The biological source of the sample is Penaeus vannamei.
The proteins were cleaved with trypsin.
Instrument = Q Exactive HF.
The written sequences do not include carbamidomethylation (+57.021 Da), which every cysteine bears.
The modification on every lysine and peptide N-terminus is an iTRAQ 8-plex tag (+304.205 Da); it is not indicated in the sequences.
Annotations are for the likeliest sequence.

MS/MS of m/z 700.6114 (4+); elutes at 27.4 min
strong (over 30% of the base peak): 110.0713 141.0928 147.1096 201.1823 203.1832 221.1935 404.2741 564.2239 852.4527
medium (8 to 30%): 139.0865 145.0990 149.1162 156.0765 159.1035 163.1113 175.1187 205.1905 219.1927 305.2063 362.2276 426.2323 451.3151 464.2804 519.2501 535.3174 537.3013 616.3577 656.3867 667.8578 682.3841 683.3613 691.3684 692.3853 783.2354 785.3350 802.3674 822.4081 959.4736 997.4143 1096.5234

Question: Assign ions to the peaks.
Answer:
mz,ion
175.12,y1
519.25,y4
802.37,y7
683.36,y9^2
852.45,y12^2
537.30,b2
691.37,b4
822.41,b5
959.47,b6
1096.52,b7
785.34,y7-NH3
110.07,imm H

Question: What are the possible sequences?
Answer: TMPGMHHPIQMKPADTENR - 99%

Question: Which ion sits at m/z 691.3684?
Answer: You are looking at b4 at m/z 691.3684, which corresponds to the first 4 residues (TMPG), charge 1+.

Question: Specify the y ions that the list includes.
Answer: y1, y4, y7, y9 and y12.

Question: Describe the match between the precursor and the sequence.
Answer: The deviation from the calculated m/z of 700.6133 is -2.7 ppm.